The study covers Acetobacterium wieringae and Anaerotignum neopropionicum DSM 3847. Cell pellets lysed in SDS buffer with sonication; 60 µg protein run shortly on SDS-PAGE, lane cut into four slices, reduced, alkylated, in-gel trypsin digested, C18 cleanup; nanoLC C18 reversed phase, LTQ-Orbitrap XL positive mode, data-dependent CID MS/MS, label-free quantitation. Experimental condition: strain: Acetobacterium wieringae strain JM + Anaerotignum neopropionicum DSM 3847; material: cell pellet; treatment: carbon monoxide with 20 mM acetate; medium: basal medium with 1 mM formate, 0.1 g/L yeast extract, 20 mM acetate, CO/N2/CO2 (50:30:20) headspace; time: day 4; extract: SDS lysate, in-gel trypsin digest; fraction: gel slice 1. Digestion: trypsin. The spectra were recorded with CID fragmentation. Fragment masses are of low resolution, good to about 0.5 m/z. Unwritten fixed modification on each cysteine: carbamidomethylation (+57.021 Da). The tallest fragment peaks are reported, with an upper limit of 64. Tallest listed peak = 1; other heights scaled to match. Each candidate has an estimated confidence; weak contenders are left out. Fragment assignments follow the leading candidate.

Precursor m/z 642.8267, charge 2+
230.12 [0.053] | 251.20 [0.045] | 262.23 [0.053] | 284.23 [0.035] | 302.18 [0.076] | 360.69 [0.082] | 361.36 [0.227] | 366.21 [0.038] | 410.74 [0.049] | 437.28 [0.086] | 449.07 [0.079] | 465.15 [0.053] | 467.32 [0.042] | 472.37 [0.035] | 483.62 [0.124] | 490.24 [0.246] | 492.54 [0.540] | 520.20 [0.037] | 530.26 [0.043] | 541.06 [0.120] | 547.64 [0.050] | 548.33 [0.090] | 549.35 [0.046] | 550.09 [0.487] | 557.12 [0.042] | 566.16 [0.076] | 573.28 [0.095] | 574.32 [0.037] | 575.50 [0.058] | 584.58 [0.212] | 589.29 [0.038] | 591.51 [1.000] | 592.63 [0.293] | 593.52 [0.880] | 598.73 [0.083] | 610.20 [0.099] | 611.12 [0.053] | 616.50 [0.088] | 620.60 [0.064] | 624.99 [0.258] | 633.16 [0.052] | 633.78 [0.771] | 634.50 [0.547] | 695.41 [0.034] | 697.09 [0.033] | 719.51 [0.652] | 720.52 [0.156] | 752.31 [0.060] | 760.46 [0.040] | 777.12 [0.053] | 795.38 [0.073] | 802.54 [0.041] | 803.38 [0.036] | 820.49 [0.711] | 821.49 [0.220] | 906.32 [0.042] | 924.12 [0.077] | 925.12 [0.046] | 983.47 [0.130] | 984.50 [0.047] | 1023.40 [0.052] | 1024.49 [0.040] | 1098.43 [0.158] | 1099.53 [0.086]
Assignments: 262.23: y2, 361.36: y3, 490.24: y4, 591.51: y5, 719.51: y6, 360.69: y6(2+), 820.49: y7, 410.74: y7(2+), 983.47: y8, 492.54: y8(2+), 1098.43: y9, 550.09: y9(2+), 593.52: y10(2+), 302.18: b3, 465.15: b4, 566.16: b5, 795.38: b7, 1023.40: b9, 472.37: y4-H2O, 573.28: y5-H2O, 802.54: y7-H2O, 541.06: y9-H2O(2+), 584.58: y10-H2O(2+), 284.23: b3-H2O, 548.33: b5-H2O, 906.32: b8-H2O, 437.28: a4, 633.78: parent-H2O(2+), 592.63: y5 M+1, 720.52: y6 M+1, 821.49: y7 M+1, 984.50: y8 M+1, 1024.49: b9 M+1, 1099.53: y9 M+1
Peptide call: VSDYTKTEVSR 0.99
Modified residues: none
Theoretical neutral mass: 1283.6357 Da
Residues whose order the peaks leave open: S10-R11